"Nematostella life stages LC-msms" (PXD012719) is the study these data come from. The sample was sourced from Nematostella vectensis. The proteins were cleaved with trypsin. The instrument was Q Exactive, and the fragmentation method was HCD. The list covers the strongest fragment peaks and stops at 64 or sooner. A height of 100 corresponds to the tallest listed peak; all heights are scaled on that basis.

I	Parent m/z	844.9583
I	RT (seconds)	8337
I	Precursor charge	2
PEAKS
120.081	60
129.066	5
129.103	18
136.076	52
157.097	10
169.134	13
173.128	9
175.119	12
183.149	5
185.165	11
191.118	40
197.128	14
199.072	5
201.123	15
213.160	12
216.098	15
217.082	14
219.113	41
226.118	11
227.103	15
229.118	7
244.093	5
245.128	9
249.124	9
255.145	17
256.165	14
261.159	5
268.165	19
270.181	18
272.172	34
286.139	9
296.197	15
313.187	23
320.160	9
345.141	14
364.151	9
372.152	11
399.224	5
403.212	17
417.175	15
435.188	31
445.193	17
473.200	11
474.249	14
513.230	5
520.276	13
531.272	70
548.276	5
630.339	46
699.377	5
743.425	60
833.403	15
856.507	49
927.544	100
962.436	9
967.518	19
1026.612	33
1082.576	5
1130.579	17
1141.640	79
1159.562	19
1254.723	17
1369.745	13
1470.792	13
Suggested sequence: AFTDIDVAILVGAMPR (99%)
PTMs: none
Molecular formula: C76H125N19O22S
Theoretical neutral mass: 1687.8967 Da
Intensity explained: 74%
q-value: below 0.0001
Organism: Nematostella vectensis
Neutral mass: 1687.902 Da
Residues the ladder does not order: A1-F2
Assigned peaks:
  927.544 y9
  1141.640 y11
  531.272 y5
  743.425 y7
  120.081 Imm-F
  856.507 y8
  630.339 y6
  219.113 b2
  191.118 a2
  272.172 y2
  1026.612 y10
  435.188 b4
  270.181 int LVG
  129.103 int VG-CO
  403.212 y3
  445.193 int TDID
  255.145 y2-NH3
  1254.723 y12
  417.175 b4-H2O
  201.123 int DI-CO
  833.403 b8
  474.249 y4
  217.082 int TD
  520.276 a5
  1369.745 y13
  1470.792 y14
  213.160 int LV
  175.119 y1
  185.165 int LV-CO
  157.097 int VG
  249.124 int FT
  320.160 b3
  286.139 int DVA
  364.151 int FTD
  229.118 int DI
  129.066 int GA
  548.276 b5
  199.072 int TD-H2O
  399.224 int IDVA